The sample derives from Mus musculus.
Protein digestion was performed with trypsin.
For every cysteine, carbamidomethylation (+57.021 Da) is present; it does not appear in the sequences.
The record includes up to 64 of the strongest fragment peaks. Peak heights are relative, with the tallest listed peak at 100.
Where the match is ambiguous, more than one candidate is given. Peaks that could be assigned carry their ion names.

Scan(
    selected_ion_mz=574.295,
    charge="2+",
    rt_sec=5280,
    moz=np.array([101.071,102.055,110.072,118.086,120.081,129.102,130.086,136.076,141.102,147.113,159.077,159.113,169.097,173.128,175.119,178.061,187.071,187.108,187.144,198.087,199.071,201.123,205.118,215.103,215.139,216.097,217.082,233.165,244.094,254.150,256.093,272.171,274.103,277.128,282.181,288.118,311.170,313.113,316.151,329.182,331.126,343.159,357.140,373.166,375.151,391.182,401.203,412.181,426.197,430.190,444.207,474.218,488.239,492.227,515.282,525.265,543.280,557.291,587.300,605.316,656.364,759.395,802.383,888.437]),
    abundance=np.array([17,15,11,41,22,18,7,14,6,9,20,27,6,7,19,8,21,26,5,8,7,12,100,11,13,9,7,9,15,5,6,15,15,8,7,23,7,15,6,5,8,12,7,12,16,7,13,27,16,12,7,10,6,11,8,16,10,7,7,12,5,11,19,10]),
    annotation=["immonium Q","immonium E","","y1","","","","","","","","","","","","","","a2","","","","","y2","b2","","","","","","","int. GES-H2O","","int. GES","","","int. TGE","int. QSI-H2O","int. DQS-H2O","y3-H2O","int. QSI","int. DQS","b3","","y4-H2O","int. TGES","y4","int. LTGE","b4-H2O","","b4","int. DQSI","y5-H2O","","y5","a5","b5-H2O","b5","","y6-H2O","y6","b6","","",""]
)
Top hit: VDQSILTGESV (99%)
Elemental formula: C48H82N12O20; Calculated monoisotopic mass: 1146.5768 Da; Precursor neutral mass: 1146.575 Da; Termini: one end was not made by the enzyme; Order not shown by the fragments: V1-D2, G8-E9